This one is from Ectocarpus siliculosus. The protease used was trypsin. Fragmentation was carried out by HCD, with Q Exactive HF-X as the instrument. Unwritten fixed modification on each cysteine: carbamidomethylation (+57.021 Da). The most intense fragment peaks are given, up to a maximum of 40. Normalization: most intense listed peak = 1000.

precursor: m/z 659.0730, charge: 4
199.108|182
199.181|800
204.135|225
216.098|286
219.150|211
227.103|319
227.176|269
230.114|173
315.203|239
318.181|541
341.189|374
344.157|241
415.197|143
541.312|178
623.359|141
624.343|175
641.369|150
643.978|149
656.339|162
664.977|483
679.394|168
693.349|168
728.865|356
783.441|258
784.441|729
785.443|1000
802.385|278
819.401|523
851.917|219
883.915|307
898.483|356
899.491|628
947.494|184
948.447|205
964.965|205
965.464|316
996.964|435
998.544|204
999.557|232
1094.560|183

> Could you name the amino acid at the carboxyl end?
Lysine, written K.

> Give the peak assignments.
199.108 is internal PE-CO, 199.181 is a2, 204.135 is y2, 216.098 is internal NT, 227.103 is internal PE, 227.176 is b2, 230.114 is internal TGA, 341.189 is y3, 344.157 is internal NTGA, 541.312 is y5, 623.359 is b7-H2O, 624.343 is b7-NH3, 641.369 is b7, 656.339 is y6, 664.977 is y16+++, 693.349 is y11++, 728.865 is y12++, 802.385 is y13++, 819.401 is y7, 851.917 is y14-CH4SO++, 883.915 is y14++, 947.494 is y8, 948.447 is y15++, 964.965 is y16-CH4SO++, 965.464 is y16-CH4SO++ iso1, 996.964 is y16++, 1094.560 is y9

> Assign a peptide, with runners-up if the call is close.
LINTGAAPEYM(+15.99)AYQFKYDTVHGK
Assignment confidence: 99%
Could also be: none